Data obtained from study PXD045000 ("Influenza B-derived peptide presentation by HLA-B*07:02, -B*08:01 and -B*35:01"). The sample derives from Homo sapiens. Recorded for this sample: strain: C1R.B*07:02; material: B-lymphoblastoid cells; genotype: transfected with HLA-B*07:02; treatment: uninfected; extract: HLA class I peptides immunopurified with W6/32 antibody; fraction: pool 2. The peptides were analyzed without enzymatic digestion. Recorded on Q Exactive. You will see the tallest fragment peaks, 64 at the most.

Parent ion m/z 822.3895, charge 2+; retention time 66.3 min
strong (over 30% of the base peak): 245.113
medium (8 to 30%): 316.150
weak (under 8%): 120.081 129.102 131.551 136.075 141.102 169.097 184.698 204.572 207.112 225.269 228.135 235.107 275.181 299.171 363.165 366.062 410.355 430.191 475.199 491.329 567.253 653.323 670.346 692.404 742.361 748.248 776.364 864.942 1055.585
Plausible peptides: {"SFQFGYNTGVINAPE": "90%"}
Theoretical neutral mass: 1642.7627 Da | Precursor error: +1.0 ppm | Precursor neutral mass: 1642.764 Da
Peak identities: 120.081 is imm F, 136.075 is imm Y, 141.102 is int(AP-CO), 169.097 is int(AP), 207.112 is a2, 228.135 is int(IN), 235.107 is b2, 245.113 is y2, 299.171 is int(INA), 316.150 is y3, 363.165 is b3, 430.191 is y4, 567.253 is b5